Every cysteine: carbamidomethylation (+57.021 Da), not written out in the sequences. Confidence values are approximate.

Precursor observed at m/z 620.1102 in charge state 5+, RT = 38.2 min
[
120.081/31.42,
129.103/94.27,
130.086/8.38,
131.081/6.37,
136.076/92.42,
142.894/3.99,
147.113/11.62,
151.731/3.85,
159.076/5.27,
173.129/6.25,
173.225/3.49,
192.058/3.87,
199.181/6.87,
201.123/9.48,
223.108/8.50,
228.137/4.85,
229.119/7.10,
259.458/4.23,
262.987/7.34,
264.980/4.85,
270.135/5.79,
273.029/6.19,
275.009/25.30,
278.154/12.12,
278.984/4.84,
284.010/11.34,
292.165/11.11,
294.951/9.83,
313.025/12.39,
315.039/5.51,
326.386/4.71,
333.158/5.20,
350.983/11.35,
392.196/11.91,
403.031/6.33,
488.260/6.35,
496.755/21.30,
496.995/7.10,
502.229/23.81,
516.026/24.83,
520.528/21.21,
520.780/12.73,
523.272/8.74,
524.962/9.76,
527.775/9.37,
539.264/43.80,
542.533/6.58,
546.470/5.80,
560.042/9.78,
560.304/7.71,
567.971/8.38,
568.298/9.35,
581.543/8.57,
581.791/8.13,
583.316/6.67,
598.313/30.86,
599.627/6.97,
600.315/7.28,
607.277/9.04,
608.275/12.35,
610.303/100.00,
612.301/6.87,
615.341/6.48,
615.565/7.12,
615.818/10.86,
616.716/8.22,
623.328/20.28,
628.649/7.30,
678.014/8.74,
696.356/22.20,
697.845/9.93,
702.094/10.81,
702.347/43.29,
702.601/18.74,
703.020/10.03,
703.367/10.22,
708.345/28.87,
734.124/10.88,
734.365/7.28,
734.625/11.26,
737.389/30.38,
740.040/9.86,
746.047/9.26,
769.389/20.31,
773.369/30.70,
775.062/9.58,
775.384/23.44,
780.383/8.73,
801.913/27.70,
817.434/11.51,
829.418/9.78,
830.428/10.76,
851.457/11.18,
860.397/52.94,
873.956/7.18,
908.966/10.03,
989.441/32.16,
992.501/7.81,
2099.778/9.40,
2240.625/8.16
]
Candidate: YKAEDEKQRDKVSSKNSLESYAFNMK as its M+1 isotope (confidence 90%)
Mods: none
Molecular formula: C133H211N37O46S
Theoretical neutral mass: 3094.5030 Da
Protein match: Heat shock cognate 71 kDa protein (HSPA8, P11142)
Taxon: Homo sapiens
Precursor neutral mass: 3095.515 Da (M+1 peak)
Residues whose order the peaks leave open: Y1-K2, A3-D5, E6-K11, V12-K15, N16-L18
Annotation: y1 +K 147.113, y2 +M 278.154, y3 +N 392.196, y4 +F 539.264, y4^2 270.135, y5 +A 610.303, y6 +Y 773.369, y7 +S 860.397, y8 +E 989.441, y21^3 830.428, b2 +YK 292.165, b5 +AED 607.277, b11^2 696.356, b15^3 598.313, b18^3 +NSL 703.020, b19^3 +E 746.047, b20^3 +S 775.062, b21^3 +Y 829.418, y1-H2O 129.103, y1-NH3 130.086, b13-H2O^2 780.383, int(AFN) 333.158, Imm-F 120.081, Imm-Y 136.076, b5 13C 608.275

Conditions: The sample is from Homo sapiens. Enzymatic digestion was performed using trypsin. Frag. method: HCD.